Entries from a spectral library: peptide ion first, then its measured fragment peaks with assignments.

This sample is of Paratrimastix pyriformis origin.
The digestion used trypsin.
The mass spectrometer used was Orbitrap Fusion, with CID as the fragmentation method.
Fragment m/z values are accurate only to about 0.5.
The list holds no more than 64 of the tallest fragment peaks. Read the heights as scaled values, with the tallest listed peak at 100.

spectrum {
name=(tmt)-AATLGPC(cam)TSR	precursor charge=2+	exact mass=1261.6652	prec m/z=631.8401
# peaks
x=230.30 int=16
x=273.24 int=11 ann=a1
x=301.27 int=20 ann=b1
x=344.31 int=5 ann=a2
x=372.21 int=13 ann=b2
x=376.26 int=5
x=473.39 int=23 ann=b3
x=489.39 int=8
x=490.34 int=6
x=502.23 int=5
x=517.92 int=6
x=535.92 int=5
x=542.27 int=5
x=558.32 int=6 ann=a4
x=565.84 int=5
x=568.15 int=6
x=571.29 int=5
x=577.58 int=9
x=583.57 int=12
x=585.47 int=7
x=586.32 int=49 ann=b4
x=589.71 int=6
x=595.81 int=13
x=599.23 int=16
x=600.27 int=68
x=601.18 int=7
x=601.80 int=7
x=603.15 int=8 ann=y5-NH3
x=604.42 int=8
x=608.18 int=6
x=609.95 int=45
x=611.04 int=13
x=613.17 int=13
x=614.05 int=9
x=614.81 int=9
x=616.85 int=12
x=618.15 int=6
x=620.25 int=18 ann=y5
x=620.90 int=8
x=623.04 int=100 ann=precursor-H2O 2+
x=643.32 int=25 ann=b5
x=658.10 int=5
x=659.23 int=7 ann=y6-H2O
x=660.40 int=5
x=677.21 int=37 ann=y6
x=737.60 int=5
x=760.48 int=7
x=761.24 int=5
x=774.45 int=11
x=784.50 int=11
x=785.21 int=10
x=790.39 int=17 ann=y7
x=824.04 int=8
x=891.38 int=22 ann=y8
x=900.46 int=8 ann=b7
x=934.50 int=7
x=962.50 int=19 ann=y9
x=1033.55 int=16
x=1088.59 int=8 ann=b9
x=1104.66 int=23
x=1105.58 int=25
x=1106.52 int=14
x=1107.57 int=11
x=1108.39 int=14
}
Conf.: 0.99

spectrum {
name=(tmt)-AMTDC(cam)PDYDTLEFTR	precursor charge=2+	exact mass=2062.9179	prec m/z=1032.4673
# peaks
x=301.44 int=3 ann=b1
x=404.37 int=4 ann=a2
x=406.33 int=4 ann=y3-NH3
x=423.25 int=12 ann=y3
x=432.30 int=11 ann=b2
x=433.36 int=3 ann=b2 iso1
x=533.30 int=5 ann=b3
x=630.43 int=3 ann=b4-H2O
x=647.66 int=9
x=648.32 int=100 ann=b4
x=649.28 int=36 ann=b4 iso1
x=748.45 int=6 ann=y6-H2O
x=766.45 int=70 ann=y6
x=767.51 int=40 ann=y6 iso1
x=769.08 int=4
x=780.45 int=9 ann=a5
x=808.40 int=23 ann=b5
x=809.47 int=11 ann=b5 iso1
x=813.23 int=4
x=881.43 int=6 ann=y7
x=882.33 int=3
x=979.80 int=6
x=1001.17 int=4
x=1002.17 int=8
x=1010.94 int=11
x=1011.64 int=9
x=1015.17 int=11
x=1020.41 int=42 ann=b7
x=1021.44 int=35
x=1024.05 int=39
x=1044.50 int=30 ann=y8
x=1045.53 int=38
x=1046.79 int=4
x=1142.54 int=5 ann=y9-NH3
x=1159.53 int=4 ann=y9
x=1160.53 int=5
x=1183.66 int=6 ann=b8
x=1184.69 int=3 ann=b8 iso1
x=1256.71 int=21 ann=y10
x=1257.73 int=20 ann=y10 iso1
x=1298.71 int=37 ann=b9
x=1299.68 int=47
x=1300.52 int=5
x=1382.70 int=4
x=1399.76 int=12 ann=b10 or y11-NH3
x=1400.76 int=12
x=1416.70 int=62 ann=y11
x=1417.78 int=88
x=1418.92 int=7
x=1420.12 int=5
x=1513.73 int=4 ann=y12-H2O
x=1532.70 int=9
x=1632.70 int=5 ann=y13
x=1633.82 int=10
x=1641.92 int=3 ann=b12
x=1642.88 int=9
x=1763.86 int=6 ann=y14
x=1764.86 int=14
x=1891.46 int=7
x=1907.01 int=6
x=1907.94 int=8
x=1909.03 int=7
x=1910.03 int=12
x=1911.08 int=9
}
Conf.: 0.99

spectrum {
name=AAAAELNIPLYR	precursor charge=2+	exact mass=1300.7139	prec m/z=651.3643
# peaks
x=230.28 int=5
x=338.32 int=6
x=376.30 int=16
x=414.23 int=8 ann=b5
x=458.22 int=7
x=463.95 int=7
x=489.39 int=9
x=499.24 int=5 ann=a6
x=527.30 int=17 ann=b6
x=528.25 int=10
x=539.32 int=10
x=548.33 int=100 ann=y4
x=549.33 int=67
x=550.44 int=4
x=552.77 int=5
x=573.29 int=3
x=578.36 int=8
x=580.76 int=14 ann=y10 2+
x=586.34 int=6
x=613.30 int=4 ann=a7
x=618.31 int=4
x=619.73 int=5
x=621.35 int=6
x=624.32 int=11 ann=b7-NH3
x=625.33 int=6 ann=b7-NH3 iso1
x=630.86 int=5
x=635.03 int=7
x=636.31 int=3
x=640.50 int=9
x=641.21 int=7 ann=b7
x=642.84 int=47
x=645.59 int=4
x=661.33 int=12 ann=y5
x=662.39 int=12
x=709.66 int=4
x=724.20 int=7
x=725.47 int=6
x=733.42 int=4
x=736.25 int=4
x=737.23 int=19
x=738.35 int=21
x=754.40 int=37 ann=b8
x=755.42 int=40
x=764.18 int=6
x=775.36 int=21 ann=y6
x=776.39 int=33
x=789.89 int=5
x=839.30 int=5
x=888.46 int=10 ann=y7
x=889.57 int=23
x=915.50 int=6
x=927.60 int=5
x=986.55 int=7
x=1017.51 int=6 ann=y8
x=1018.58 int=10
x=1039.58 int=4
x=1073.68 int=7
x=1089.70 int=5
x=1128.68 int=12
x=1144.64 int=5
x=1145.75 int=15
x=1146.73 int=5
x=1147.71 int=12
x=1148.68 int=4
}
Conf.: 0.99